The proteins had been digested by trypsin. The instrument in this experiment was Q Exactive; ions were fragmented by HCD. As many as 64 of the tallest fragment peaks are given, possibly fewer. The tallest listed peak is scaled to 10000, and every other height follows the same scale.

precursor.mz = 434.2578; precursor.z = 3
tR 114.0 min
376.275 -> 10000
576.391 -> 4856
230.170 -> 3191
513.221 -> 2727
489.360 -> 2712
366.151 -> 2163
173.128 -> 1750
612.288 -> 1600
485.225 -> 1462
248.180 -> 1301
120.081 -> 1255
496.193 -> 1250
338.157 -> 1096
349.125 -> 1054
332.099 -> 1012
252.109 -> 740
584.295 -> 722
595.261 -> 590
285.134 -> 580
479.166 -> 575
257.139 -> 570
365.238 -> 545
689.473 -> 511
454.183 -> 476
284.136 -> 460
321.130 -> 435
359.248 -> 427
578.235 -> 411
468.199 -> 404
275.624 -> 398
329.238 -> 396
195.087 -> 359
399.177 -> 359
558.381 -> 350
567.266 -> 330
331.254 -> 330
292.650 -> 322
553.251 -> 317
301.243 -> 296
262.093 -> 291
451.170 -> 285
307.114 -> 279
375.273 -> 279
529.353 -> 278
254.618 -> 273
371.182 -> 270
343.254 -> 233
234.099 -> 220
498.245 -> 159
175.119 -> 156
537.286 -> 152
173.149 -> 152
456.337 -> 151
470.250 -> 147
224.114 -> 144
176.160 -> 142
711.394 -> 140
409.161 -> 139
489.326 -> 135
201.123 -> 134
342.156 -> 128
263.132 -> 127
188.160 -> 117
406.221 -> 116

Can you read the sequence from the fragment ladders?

The precursor m/z of 434.2578 at charge 3+ translates to a neutral mass of 1299.752 Da.

y ladder, read from the C-terminal end, beginning with water plus a proton (19.018):
y1 376.275: +357.257 = K(+229.16)
y2 489.360: +113.085 = L/I
y3 576.391: +87.031 = S
y4 689.473: +113.082 = L/I
From the end of the y ladder to the whole peptide (MH+): 611.29 = residues left unassigned

For the b series, read from the N-terminus and start from a proton (1.007):
b? 366.151: +365.144 = residues left unassigned
b? 513.221: +147.070 = F
b? 612.288: +99.067 = V

Result: [365.144]FVLSLK(+229.16), incomplete where a mass is shown. Each L may be isoleucine.

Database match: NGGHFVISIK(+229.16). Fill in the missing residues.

NGGH accounts for the 365.144 gap (calc. 365.145).
Total: 1299.750 Da calculated, 1299.752 Da from the precursor.

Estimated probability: 99%
Annotation: 376.275 y1, 489.360 y2, 576.391 y3, 689.473 y4, 366.151 b4, 513.221 b5, 612.288 b6, 359.248 y1-NH3, 558.381 y3-H2O, 349.125 b4-NH3, 496.193 b5-NH3, 595.261 b6-NH3, 338.157 a4, 485.225 a5, 584.295 a6, 173.128 int(IS-CO), 195.087 int(GH), 201.123 int(IS), 252.109 int(GGH), 257.139 int(HF-CO), 285.134 int(HF), 342.156 int(GHF), 399.177 int(GGHF), 120.081 F immonium, 230.170 intact tag